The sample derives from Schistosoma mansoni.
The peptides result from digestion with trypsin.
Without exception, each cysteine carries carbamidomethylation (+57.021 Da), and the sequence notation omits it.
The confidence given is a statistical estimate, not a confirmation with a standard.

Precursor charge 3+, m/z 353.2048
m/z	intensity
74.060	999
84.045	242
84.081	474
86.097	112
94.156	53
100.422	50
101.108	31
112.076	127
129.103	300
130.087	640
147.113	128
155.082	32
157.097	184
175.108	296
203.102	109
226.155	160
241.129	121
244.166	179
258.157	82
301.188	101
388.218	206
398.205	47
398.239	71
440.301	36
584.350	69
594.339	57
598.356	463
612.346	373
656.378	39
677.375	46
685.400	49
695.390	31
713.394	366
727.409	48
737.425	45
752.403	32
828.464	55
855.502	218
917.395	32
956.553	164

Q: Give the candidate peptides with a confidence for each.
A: TTTRPLSGPK (0.99)

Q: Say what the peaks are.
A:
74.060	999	y1^2+
84.045	242	unassigned
84.081	474	immonium K-17
86.097	112	immonium L/I
94.156	53	unassigned
100.422	50	unassigned
101.108	31	immonium K
112.076	127	unassigned
129.103	300	y1-18
130.087	640	y1-17
147.113	128	y1
155.082	32	int GP
157.097	184	unassigned
175.108	296	a2
203.102	109	b2
226.155	160	y2-18
241.129	121	unassigned
244.166	179	y2
258.157	82	int TR
301.188	101	y3
388.218	206	y4
398.205	47	unassigned
398.239	71	unassigned
440.301	36	unassigned
584.350	69	unassigned
594.339	57	unassigned
598.356	463	y6
612.346	373	unassigned
656.378	39	unassigned
677.375	46	unassigned
685.400	49	unassigned
695.390	31	unassigned
713.394	366	unassigned
727.409	48	unassigned
737.425	45	y7-17
752.403	32	unassigned
828.464	55	unassigned
855.502	218	y8
917.395	32	unassigned
956.553	164	y9

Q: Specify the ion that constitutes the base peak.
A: Ion y1^2+ is the peak at m/z 74.060: the last residue (K), charge 2+.

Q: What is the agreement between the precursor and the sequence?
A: The calculated m/z comes out at 353.2049, for an error of -0.2 ppm.

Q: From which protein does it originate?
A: Erythrocyte membrane protein, putative (A0A5K4F7L8), residues 617 to 626.